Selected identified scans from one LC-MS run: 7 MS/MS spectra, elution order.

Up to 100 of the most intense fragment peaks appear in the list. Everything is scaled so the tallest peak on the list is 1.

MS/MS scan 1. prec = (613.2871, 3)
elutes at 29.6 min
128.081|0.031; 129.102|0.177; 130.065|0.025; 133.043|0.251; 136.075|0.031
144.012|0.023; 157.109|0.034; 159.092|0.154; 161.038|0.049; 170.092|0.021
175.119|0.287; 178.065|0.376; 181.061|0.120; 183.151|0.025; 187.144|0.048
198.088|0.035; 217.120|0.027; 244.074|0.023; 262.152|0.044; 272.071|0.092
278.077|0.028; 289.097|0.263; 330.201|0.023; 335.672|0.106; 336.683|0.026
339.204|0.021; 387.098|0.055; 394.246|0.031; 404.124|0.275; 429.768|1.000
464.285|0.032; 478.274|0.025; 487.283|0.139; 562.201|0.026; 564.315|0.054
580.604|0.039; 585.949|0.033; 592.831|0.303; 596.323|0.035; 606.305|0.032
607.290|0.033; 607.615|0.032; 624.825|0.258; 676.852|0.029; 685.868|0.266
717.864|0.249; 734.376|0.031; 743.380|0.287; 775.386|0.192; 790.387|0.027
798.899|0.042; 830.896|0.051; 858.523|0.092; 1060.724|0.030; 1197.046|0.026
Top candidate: C[Carbamidomethyl]QDWGAM[Oxidation]DAKAGSLRR
Reliability: confident
Calculated mass: 1836.8359 Da
Share of listed intensity explained: 74%
Protein: Gamma-crystallin C (CRYGC, P07315)
Peaks accounted for: a1 at 133.043, y1-H2O at 157.109, imm. W at 159.092, y1 at 175.119, b2-NH3 at 272.071, b2 at 289.097, y6²⁺ at 330.201, b3-NH3 at 387.098, y7²⁺ at 394.246, b3 at 404.124, y8²⁺ at 429.768, y9-H2O²⁺ at 478.274, y9²⁺ at 487.283, y11-CH4SO²⁺ at 564.315, y12-CH4SO²⁺ at 592.831, y11²⁺ at 596.323, p-H2O³⁺ at 607.290, p-NH3³⁺ at 607.615, y12²⁺ at 624.825, y13-CH4SO²⁺ at 685.868, y13²⁺ at 717.864, y14-CH4SO²⁺ at 743.380, y14²⁺ at 775.386, y15-NH3²⁺ at 830.896, y8 at 858.523

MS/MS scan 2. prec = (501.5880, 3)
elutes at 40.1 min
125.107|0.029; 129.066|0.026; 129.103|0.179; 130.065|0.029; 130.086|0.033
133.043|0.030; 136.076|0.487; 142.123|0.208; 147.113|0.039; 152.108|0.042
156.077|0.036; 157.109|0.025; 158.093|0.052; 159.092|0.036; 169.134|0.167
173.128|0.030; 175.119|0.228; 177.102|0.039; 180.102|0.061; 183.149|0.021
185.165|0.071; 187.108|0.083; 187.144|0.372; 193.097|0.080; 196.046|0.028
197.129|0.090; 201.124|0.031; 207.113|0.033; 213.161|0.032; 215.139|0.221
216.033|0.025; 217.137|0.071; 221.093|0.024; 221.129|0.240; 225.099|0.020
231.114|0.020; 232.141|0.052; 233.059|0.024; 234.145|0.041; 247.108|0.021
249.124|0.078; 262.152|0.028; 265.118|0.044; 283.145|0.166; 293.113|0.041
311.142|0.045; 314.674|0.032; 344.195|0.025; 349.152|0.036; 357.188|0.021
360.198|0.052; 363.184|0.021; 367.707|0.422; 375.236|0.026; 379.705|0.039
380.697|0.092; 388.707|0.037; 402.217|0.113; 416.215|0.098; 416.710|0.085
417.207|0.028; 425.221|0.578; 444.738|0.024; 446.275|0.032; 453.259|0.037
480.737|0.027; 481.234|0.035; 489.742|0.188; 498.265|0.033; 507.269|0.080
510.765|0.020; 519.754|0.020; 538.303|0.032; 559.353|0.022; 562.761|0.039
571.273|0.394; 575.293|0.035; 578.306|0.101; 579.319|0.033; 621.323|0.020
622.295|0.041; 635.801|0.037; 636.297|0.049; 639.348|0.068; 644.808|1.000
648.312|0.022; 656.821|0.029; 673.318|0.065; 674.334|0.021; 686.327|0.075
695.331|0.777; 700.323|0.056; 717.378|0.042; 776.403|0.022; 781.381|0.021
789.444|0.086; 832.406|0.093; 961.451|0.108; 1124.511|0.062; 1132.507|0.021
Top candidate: ITFYEDRAFQGR
Reliability: confident
Calculated mass: 1501.7314 Da
Share of listed intensity explained: 70%
Peaks accounted for: imm. Y at 136.076, y1-H2O at 157.109, y1-NH3 at 158.093, y1 at 175.119, a2 at 187.144, b2-H2O at 197.129, b2 at 215.139, internal TF-CO at 221.129, internal TF-H2O at 231.114, y2 at 232.141, internal TF at 249.124, internal YE-CO at 265.118, internal FY-CO at 283.145, internal YE at 293.113, internal FY at 311.142, b3-H2O at 344.195, y3 at 360.198, y6²⁺ at 367.707, y7-H2O²⁺ at 416.215, y7-NH3²⁺ at 416.710, y7²⁺ at 425.221, y8-H2O²⁺ at 480.737, y8-NH3²⁺ at 481.234, y8²⁺ at 489.742, y4 at 507.269, y9-NH3²⁺ at 562.761, y9²⁺ at 571.273, y5 at 578.306, y10-H2O²⁺ at 635.801, y10-H2O²⁺+i at 636.297, y10²⁺ at 644.808, y11-H2O²⁺ at 686.327, y11²⁺ at 695.331, y6-NH3 at 717.378, y7-NH3 at 832.406, y8-NH3 at 961.451, y9-NH3 at 1124.511

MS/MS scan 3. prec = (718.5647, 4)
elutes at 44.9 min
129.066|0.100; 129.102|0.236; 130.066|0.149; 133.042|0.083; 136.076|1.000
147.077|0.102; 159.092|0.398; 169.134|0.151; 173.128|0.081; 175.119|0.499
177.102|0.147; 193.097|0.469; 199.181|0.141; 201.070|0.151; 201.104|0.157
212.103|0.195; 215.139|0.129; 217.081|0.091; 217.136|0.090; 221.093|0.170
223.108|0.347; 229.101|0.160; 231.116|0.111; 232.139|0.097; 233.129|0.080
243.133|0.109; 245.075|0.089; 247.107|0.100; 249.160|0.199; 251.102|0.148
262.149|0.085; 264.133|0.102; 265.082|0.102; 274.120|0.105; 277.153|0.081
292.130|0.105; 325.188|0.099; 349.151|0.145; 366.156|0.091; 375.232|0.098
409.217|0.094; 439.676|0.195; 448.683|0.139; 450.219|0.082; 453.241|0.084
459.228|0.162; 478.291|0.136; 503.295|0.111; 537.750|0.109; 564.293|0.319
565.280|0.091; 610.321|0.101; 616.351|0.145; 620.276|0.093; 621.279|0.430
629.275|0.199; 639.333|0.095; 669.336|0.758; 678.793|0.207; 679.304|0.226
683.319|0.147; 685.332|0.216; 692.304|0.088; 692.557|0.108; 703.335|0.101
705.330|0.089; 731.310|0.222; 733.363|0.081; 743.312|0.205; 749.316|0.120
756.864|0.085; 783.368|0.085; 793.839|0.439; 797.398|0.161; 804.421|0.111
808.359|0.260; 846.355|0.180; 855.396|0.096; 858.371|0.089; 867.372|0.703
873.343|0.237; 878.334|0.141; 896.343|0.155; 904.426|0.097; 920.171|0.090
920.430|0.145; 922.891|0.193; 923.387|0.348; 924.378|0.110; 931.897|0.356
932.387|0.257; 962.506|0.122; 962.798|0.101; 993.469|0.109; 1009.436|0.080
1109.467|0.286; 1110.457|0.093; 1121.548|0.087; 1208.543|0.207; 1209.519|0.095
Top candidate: EDYRGQM[Oxidation]IEFTEDC[Carbamidomethyl]SC[Carbamidomethyl]LQDRFR
Reliability: confident
Calculated mass: 2870.2058 Da
Share of listed intensity explained: 35%
Protein: Gamma-crystallin D (CRYGD, P07320)
Peaks accounted for: imm. C(cam) at 133.042, imm. Y at 136.076, y1 at 175.119, a2 at 217.081, b2 at 245.075, b6-H2O²⁺ at 366.156, y6-NH3²⁺ at 409.217, b7-H2O²⁺ at 439.676, b7²⁺ at 448.683, y3 at 478.291, y9²⁺ at 621.279, y10²⁺ at 678.793, b6-H2O at 731.310, y11²⁺ at 743.312, b6 at 749.316, y12²⁺ at 793.839, y13-H2O²⁺ at 858.371, y13²⁺ at 867.372, b7-H2O at 878.334, b7 at 896.343, y14-H2O²⁺ at 922.891, y14-NH3²⁺ at 923.387, y14²⁺ at 931.897, b8 at 1009.436

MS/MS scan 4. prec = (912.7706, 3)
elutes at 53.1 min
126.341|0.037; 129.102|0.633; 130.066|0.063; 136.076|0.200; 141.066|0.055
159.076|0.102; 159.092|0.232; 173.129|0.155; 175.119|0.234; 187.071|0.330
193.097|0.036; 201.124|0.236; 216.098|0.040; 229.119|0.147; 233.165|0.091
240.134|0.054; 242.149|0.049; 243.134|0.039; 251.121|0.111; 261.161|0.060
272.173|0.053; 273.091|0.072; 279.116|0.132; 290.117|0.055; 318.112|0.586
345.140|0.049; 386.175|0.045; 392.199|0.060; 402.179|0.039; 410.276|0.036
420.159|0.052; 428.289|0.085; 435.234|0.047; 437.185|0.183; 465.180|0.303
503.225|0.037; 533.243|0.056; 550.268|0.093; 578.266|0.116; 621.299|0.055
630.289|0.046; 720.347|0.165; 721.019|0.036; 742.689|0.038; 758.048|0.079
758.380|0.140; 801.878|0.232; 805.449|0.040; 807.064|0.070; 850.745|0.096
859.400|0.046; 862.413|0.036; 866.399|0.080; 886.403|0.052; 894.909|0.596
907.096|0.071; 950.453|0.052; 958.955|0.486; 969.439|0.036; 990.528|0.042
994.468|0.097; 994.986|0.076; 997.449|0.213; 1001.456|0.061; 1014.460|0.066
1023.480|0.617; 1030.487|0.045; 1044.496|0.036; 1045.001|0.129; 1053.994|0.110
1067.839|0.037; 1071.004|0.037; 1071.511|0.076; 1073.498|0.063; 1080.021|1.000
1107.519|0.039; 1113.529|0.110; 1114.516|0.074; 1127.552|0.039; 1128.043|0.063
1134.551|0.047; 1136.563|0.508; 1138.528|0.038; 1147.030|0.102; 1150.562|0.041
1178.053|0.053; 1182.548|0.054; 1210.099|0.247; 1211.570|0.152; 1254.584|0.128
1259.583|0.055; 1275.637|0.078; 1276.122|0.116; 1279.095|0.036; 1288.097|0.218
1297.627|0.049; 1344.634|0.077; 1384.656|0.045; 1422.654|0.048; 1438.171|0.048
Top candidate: GEMFILEKGEYPRWNTWSSSYR
Reliability: confident
Calculated mass: 2735.2802 Da
Share of listed intensity explained: 60%
Protein: Beta-crystallin B1 (CRYBB1, P53674)
Peaks accounted for: imm. Y at 136.076, a2 at 159.076, imm. W at 159.092, y1 at 175.119, b2 at 187.071, internal NT at 216.098, internal FI-CO at 233.165, internal LE at 243.134, internal MF-CO at 251.121, internal FI at 261.161, internal MF at 279.116, a3 at 290.117, b3 at 318.112, internal MFI at 392.199, internal WNT at 402.179, a4 at 437.185, b4 at 465.180, a5 at 550.268, b5 at 578.266, y11²⁺ at 720.347, y12²⁺ at 801.878, y19³⁺ at 807.064, y20³⁺ at 850.745, y13²⁺ at 866.399, y7 at 886.403, y14²⁺ at 894.909, p-NH3³⁺ at 907.096, y15-NH3²⁺ at 950.453, y15²⁺ at 958.955, y16²⁺ at 1023.480, y17-NH3²⁺ at 1071.511, y17²⁺ at 1080.021, y18-H2O²⁺ at 1127.552, y18-NH3²⁺ at 1128.043, b10 at 1134.551, y18²⁺ at 1136.563, y19²⁺ at 1210.099, b11 at 1297.627, y11-NH3 at 1422.654

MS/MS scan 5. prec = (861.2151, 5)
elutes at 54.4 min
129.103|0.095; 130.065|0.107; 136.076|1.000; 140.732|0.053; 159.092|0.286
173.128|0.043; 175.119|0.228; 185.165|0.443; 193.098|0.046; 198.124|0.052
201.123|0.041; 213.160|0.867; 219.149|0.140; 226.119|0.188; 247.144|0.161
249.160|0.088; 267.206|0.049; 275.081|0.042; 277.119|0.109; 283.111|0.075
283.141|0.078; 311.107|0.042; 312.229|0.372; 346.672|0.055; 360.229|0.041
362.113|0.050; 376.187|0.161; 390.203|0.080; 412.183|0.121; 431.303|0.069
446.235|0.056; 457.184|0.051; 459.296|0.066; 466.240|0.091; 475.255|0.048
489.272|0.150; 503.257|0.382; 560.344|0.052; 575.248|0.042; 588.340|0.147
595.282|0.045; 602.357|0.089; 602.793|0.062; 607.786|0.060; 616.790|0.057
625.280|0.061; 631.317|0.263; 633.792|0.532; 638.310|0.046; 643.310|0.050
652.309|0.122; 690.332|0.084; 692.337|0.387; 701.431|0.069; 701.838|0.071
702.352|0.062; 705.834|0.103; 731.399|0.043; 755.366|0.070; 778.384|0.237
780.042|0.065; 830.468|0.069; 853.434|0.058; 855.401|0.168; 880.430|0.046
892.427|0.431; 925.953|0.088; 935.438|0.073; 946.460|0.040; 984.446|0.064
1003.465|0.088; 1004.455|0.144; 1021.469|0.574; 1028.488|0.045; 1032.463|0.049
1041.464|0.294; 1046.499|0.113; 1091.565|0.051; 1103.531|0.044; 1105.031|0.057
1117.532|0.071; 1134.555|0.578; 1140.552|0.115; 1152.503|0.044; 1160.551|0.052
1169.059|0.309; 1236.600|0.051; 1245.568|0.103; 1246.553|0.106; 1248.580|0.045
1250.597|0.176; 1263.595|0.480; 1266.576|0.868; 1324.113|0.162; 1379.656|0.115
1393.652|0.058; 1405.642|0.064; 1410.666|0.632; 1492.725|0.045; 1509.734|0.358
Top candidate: C[Carbamidomethyl]NSIKVEGGTWAVYERPNFAGYM[Oxidation]YILPQGEYPEYQR
Reliability: confident
Calculated mass: 4300.9987 Da
Share of listed intensity explained: 46%
Protein: Gamma-crystallin S (CRYGS, P22914)
Peaks accounted for: imm. Y at 136.076, imm. W at 159.092, internal SI-CO at 173.128, y1 at 175.119, internal PQ-CO at 198.124, internal SI at 201.123, internal PQ at 226.119, b2 at 275.081, internal YM[Oxidation]-CO at 283.111, internal PQG at 283.141, internal YM[Oxidation] at 311.107, y5²⁺ at 346.672, b3 at 362.113, internal PQGE at 412.183, b4-H2O at 457.184, y3 at 466.240, internal PQGEY at 575.248, y4 at 595.282, b11-H2O²⁺ at 607.786, b11²⁺ at 616.790, y10-NH3²⁺ at 625.280, y10²⁺ at 633.792, b12-H2O²⁺ at 643.310, b12²⁺ at 652.309, y11²⁺ at 690.332, y5 at 692.337, b13²⁺ at 701.838, b6 at 702.352, y6 at 855.401, b16²⁺ at 925.953, y7 at 984.446, y16-NH3²⁺ at 1003.465, b10-H2O at 1028.488, y8 at 1041.464, b10 at 1046.499, b19²⁺ at 1105.031, b20²⁺ at 1140.552, y9-NH3 at 1152.503, b21-NH3²⁺ at 1160.551, b21²⁺ at 1169.059, y10-H2O at 1248.580, b22²⁺ at 1250.597, y10 at 1266.576, b23²⁺ at 1324.113, y11 at 1379.656, b24²⁺ at 1405.642, b26-H2O²⁺ at 1509.734

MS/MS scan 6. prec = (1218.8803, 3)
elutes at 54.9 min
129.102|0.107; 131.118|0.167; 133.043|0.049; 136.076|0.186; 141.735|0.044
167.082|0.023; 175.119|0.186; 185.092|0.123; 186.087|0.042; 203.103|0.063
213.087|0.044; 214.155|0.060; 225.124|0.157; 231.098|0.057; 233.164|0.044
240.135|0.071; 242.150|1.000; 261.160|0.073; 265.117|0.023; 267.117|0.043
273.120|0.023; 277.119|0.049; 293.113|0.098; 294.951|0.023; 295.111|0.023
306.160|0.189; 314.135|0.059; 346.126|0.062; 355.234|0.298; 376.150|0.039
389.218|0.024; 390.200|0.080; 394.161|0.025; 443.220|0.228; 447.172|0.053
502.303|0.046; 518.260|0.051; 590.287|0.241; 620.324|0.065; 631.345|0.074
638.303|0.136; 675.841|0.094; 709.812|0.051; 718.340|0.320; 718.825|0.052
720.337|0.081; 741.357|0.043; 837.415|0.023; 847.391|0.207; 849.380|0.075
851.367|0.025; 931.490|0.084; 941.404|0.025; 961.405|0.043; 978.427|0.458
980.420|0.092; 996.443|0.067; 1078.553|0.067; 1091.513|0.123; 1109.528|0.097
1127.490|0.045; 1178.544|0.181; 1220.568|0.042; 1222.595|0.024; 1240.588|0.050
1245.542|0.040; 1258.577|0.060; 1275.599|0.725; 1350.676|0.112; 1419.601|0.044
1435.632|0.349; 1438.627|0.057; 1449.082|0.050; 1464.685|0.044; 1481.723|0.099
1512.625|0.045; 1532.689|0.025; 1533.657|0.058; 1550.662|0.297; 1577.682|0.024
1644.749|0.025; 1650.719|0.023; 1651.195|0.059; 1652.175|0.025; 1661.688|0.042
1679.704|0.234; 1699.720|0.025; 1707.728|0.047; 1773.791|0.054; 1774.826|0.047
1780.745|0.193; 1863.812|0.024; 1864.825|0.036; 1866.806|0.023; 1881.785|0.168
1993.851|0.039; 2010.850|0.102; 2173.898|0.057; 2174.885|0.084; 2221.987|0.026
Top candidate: IQIFEKGDFSGQMYETTEDC[Carbamidomethyl]PSIMEQFHMR
Reliability: confident
Calculated mass: 3653.5935 Da
Share of listed intensity explained: 82%
Protein: Gamma-crystallin S (CRYGS, P22914)
Peaks accounted for: imm. C(cam) at 133.043, imm. Y at 136.076, internal PS-H2O at 167.082, y1 at 175.119, internal PS at 185.092, internal GQ at 186.087, internal TT at 203.103, internal ET-H2O at 213.087, a2 at 214.155, b2-NH3 at 225.124, internal ET at 231.098, internal IF-CO at 233.164, b2 at 242.150, internal IF at 261.160, internal YE-CO at 265.117, internal MY-CO at 267.117, internal SGQ at 273.120, internal FE at 277.119, internal YE at 293.113, internal MY at 295.111, y2 at 306.160, internal TED at 346.126, b3 at 355.234, internal YET-H2O at 376.150, internal QIF at 389.218, internal IFE at 390.200, internal YET at 394.161, y3 at 443.220, internal TTED at 447.172, b4 at 502.303, internal QIFE at 518.260, y4 at 590.287, b5 at 631.345, y10²⁺ at 638.303, b12²⁺ at 675.841, y11-NH3²⁺ at 709.812, y5 at 718.340, b13²⁺ at 741.357, y6 at 847.391, b8 at 931.490, y15²⁺ at 941.404, y7-NH3 at 961.405, y7 at 978.427, b9 at 1078.553, y8 at 1091.513, y9 at 1178.544, b11 at 1222.595, y10-NH3 at 1258.577, y10 at 1275.599, b12 at 1350.676, y11 at 1435.632, b13-NH3 at 1464.685, b13 at 1481.723, y25²⁺ at 1512.625, y12 at 1550.662, y13-H2O at 1661.688, y13 at 1679.704, b15 at 1773.791, y14 at 1780.745, y15 at 1881.785, y16 at 2010.850, y17 at 2173.898, y17+i at 2174.885

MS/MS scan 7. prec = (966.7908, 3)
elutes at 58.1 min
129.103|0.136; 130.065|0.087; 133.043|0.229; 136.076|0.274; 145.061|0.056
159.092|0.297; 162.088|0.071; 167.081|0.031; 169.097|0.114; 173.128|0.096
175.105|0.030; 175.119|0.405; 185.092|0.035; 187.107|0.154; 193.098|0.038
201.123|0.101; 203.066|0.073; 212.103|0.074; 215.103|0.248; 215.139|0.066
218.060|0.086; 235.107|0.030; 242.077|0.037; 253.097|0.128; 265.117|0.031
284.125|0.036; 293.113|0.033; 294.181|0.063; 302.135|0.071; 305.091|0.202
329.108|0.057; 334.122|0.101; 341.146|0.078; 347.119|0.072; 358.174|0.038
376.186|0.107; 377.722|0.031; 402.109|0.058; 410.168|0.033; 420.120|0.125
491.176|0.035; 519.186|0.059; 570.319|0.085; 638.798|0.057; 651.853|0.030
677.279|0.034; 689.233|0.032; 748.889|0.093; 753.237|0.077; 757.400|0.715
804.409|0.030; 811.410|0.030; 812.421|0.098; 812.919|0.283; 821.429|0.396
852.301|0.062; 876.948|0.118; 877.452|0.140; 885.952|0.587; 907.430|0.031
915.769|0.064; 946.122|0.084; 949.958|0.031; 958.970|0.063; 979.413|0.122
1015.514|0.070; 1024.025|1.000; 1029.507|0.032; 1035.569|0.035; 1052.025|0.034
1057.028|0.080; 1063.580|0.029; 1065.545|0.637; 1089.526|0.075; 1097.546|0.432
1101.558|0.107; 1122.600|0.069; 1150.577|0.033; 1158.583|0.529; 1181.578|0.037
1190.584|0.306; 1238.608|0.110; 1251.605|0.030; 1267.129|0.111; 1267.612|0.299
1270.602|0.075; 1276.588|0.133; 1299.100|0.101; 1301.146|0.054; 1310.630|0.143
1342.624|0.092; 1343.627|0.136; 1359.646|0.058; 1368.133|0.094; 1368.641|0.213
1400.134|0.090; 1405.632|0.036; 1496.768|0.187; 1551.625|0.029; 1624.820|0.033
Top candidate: VDSGC[Carbamidomethyl]WM[Oxidation]LYEQPNYSGLQYFLRR
Reliability: confident
Calculated mass: 2897.3265 Da
Share of listed intensity explained: 74%
Protein: Gamma-crystallin D (CRYGD, P07320)
Peaks accounted for: imm. C(cam) at 133.043, imm. Y at 136.076, internal SG at 145.061, imm. W at 159.092, y1 at 175.119, a2 at 187.107, internal DS at 203.066, internal PN at 212.103, b2 at 215.103, internal GC[Carbamidomethyl] at 218.060, internal YE-CO at 265.117, b3-H2O at 284.125, internal YE at 293.113, b3 at 302.135, internal SGC[Carbamidomethyl] at 305.091, internal WM[Oxidation] at 334.122, b4-H2O at 341.146, internal C[Carbamidomethyl]W at 347.119, y5²⁺ at 377.722, internal DSGC[Carbamidomethyl] at 420.120, b5 at 519.186, y9²⁺ at 570.319, y10²⁺ at 651.853, y12-NH3²⁺ at 748.889, y12²⁺ at 757.400, y13-H2O²⁺ at 812.421, y13-NH3²⁺ at 812.919, y13²⁺ at 821.429, b7 at 852.301, y14-H2O²⁺ at 876.948, y14-H2O²⁺+i at 877.452, y14²⁺ at 885.952, y15-NH3²⁺ at 958.970, y16-NH3²⁺ at 1015.514, y16²⁺ at 1024.025, y8-NH3 at 1035.569, y17-CH4SO²⁺ at 1065.545, y17²⁺ at 1097.546, y9-NH3 at 1122.600, y18-CH4SO²⁺ at 1158.583, y18-H2O²⁺ at 1181.578, y18²⁺ at 1190.584, y19²⁺ at 1270.602, y20²⁺ at 1299.100, y21-CH4SO²⁺ at 1310.630, y21²⁺ at 1342.624, y22-CH4SO²⁺ at 1368.133, y22-CH4SO²⁺+i at 1368.641, y22²⁺ at 1400.134, y12-NH3 at 1496.768, y13-NH3 at 1624.820

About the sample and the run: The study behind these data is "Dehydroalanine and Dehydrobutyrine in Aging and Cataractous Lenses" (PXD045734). The sample was prepared from Homo sapiens. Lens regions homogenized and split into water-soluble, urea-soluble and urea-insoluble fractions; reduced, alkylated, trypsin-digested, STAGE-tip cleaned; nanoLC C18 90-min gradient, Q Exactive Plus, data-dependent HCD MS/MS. Recorded for this sample: material: lens fiber cells; extract: urea-soluble fraction; lens region: inner nucleus. The protein sample was treated with trypsin for digestion. The spectra were recorded with HCD fragmentation.